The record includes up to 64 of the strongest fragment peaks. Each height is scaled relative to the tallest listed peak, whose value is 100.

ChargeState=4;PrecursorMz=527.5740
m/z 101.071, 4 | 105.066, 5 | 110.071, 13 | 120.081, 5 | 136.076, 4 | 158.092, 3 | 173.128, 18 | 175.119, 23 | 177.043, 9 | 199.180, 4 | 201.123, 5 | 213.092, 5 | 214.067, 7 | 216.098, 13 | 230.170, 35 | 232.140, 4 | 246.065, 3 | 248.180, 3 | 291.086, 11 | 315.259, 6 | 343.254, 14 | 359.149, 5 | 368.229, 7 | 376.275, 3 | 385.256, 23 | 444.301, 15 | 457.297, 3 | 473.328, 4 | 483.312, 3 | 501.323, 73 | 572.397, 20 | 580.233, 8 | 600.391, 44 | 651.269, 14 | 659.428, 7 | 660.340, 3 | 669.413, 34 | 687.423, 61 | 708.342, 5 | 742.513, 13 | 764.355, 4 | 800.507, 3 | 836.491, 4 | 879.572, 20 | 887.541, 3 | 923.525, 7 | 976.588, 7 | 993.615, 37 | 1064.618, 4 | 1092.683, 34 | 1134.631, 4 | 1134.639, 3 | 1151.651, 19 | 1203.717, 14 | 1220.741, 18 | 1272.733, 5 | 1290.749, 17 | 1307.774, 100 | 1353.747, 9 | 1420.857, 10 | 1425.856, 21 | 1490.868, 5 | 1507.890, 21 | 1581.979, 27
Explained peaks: 101.071 immonium Q; 110.071 immonium H; 158.092 y1-NH3; 173.128 internal SI-CO; 175.119 y1; 201.123 internal SI; 216.098 internal SQ; 230.170 cleaved tag; 315.259 a1; 343.254 b1; 368.229 y3-NH3; 385.256 y3; 444.301 b2; 473.328 a3; 483.312 b3-H2O; 501.323 b3; 572.397 a4; 600.391 b4; 659.428 a5; 669.413 b5-H2O; 687.423 b5; 742.513 y4; 800.507 b6; 879.572 y5; 887.541 b7; 976.588 y6-NH3; 993.615 y6; 1092.683 y7; 1203.717 y8-NH3; 1220.741 y8; 1290.749 y9-NH3; 1307.774 y9; 1420.857 y10; 1490.868 y11-NH3; 1507.890 y11
Top candidate: [TMT6plex]-LTGVSISQVNHK[TMT6plex]PLR - 0.99
Modified residues: a TMT 6/10/11-plex tag on the N-terminus and a TMT 6/10/11-plex tag on K12 | Molecular formula: C88[13C]8H165N25[15N]2O25 | Calculated monoisotopic mass: 2106.2679 Da | Precursor error: -0.5 ppm | Matched intensity: 78% | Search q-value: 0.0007 | Protein match: Flotillin-1 (FLOT1, O75955) | Organism: Homo sapiens | Measured neutral mass: 2106.267 Da | Order not fixed by the main ion series: P13-L14

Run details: Derived from Homo sapiens. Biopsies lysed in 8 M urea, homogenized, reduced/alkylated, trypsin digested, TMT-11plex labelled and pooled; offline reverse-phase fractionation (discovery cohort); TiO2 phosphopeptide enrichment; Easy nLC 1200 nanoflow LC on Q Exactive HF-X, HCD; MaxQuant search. Sample conditions: material: esophageal biopsy; multiplexed: Barrett's esophagus, paired adjacent normal and non-Barrett's control biopsies. Protease: trypsin. The mass spectrometer was Q Exactive HF-X. Note that fragments of known charge are reported as if singly charged.